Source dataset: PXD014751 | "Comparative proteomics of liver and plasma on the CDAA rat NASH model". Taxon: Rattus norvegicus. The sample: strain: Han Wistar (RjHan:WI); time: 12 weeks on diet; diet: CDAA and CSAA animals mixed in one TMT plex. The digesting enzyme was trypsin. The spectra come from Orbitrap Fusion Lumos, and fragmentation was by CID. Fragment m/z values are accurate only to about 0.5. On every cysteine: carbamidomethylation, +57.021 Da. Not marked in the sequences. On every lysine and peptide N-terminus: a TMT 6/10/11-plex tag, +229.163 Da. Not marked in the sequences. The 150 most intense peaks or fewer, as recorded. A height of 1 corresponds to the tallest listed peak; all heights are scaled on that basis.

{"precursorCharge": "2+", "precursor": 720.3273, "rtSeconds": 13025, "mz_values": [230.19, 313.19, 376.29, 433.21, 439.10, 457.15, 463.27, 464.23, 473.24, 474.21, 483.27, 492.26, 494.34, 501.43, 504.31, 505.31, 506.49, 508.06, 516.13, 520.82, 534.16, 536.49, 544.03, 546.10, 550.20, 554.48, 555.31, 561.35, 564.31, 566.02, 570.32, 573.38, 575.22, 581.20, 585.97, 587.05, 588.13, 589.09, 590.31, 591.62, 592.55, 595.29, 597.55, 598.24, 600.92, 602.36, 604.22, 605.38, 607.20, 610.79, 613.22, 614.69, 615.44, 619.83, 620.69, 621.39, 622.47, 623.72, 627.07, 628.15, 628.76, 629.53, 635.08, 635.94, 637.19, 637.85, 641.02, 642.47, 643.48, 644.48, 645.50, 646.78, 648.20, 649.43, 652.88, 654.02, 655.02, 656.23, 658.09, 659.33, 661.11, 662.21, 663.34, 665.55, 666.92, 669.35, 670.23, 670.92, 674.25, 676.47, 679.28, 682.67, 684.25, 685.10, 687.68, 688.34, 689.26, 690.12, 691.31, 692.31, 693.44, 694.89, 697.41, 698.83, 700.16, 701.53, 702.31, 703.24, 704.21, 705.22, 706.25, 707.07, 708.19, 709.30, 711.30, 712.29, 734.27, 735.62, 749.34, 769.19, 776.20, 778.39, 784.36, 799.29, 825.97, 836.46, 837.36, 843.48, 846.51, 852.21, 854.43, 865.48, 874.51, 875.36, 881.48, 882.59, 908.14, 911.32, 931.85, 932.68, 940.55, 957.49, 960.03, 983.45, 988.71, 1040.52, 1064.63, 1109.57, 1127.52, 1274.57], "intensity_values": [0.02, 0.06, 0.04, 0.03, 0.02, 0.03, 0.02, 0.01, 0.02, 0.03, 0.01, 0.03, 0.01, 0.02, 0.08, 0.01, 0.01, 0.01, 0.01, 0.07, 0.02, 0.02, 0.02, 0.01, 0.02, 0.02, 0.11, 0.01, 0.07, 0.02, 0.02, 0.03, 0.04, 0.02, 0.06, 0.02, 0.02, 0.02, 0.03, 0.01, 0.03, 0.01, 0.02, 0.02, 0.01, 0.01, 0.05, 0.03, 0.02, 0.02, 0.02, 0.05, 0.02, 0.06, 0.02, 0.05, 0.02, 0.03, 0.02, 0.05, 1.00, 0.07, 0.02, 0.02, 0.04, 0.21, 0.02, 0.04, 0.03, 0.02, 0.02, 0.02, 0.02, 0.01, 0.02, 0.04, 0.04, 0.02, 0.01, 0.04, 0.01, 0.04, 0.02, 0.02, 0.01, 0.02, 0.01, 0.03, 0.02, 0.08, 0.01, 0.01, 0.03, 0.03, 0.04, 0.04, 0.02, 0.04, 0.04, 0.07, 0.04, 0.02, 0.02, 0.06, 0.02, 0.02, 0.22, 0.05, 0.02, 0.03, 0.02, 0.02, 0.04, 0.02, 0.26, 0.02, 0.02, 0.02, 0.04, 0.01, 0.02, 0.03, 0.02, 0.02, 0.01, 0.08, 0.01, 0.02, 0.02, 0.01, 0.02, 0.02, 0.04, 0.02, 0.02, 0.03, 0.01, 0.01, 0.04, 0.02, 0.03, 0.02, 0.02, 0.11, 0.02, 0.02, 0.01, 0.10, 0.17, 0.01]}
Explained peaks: 313.19 (y2+); 457.15 (y4+); 474.21 (b2+); 575.22 (b3+); 604.22 (y5+); 691.31 (y6+); 711.30 (prec-H2O++); 749.34 (b5+); 778.39 (y7+); 836.46 (b6+); 837.36 (b6+ isotope); 983.45 (b7+); 1040.52 (b8+); 1109.57 (b9-H2O+); 1127.52 (b9+)
Leading candidate: DETSSSFGSFF
Assignment confidence: 0.99
Mods: only the fixed ones
Calculated monoisotopic mass: 1438.6455 Da
Bonds covered: 8 of 10
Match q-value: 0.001
Protein match: Leucine-rich PPR motif-containing protein, mitochondrial (Lrpprc, Q5SGE0)
Residues: 365-375
Organism: Rattus norvegicus
Residues the ladder does not order: D1-E2